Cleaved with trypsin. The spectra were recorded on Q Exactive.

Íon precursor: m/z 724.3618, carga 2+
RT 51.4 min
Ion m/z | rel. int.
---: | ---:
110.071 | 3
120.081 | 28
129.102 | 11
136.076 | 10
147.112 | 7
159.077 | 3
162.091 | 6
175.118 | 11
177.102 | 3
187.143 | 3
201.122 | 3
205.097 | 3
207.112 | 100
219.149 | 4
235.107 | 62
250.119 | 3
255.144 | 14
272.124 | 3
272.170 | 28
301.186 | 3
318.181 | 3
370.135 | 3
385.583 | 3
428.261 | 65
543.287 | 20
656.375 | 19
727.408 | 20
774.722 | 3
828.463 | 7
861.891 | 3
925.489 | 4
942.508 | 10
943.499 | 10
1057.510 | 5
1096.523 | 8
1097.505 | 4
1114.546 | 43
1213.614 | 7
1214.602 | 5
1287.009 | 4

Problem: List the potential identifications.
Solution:
1. SFVGDNTALDGVPR (confident, 99%)

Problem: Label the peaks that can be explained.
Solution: {"175.118": "y1", "272.170": "y2", "428.261": "y4", "543.287": "y5", "656.375": "y6", "727.408": "y7", "828.463": "y8", "1114.546": "y11", "1213.614": "y12", "235.107": "b2", "255.144": "y2-NH3", "207.112": "a2", "272.124": "internal VGD", "120.081": "immonium F"}

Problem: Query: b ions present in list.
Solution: b2.

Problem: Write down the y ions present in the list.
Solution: y1, y2, y4, y5, y6, y7, y8, y11 and y12.

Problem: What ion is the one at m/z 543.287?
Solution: m/z 543.287 is identified as y5, representing the last 5 residues (DGVPR), charge 1+.